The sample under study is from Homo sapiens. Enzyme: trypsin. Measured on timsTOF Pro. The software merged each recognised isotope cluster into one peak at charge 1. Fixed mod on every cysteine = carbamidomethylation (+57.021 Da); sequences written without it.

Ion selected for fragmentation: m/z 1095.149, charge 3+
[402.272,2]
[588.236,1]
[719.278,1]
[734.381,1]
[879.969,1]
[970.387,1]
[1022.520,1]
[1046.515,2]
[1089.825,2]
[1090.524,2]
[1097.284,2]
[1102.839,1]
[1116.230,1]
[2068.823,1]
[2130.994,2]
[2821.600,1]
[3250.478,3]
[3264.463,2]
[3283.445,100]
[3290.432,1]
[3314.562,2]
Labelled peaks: y4 at 402.272; y9 at 1046.515; y21 at 2130.994; b7-H2O at 588.236; b8-H2O at 719.278; parent at 3283.445
Proposed sequence: GGAFDGTMN(deam)GPFGHGYGEGAGEGIDDVEWVVGK, probability 0.50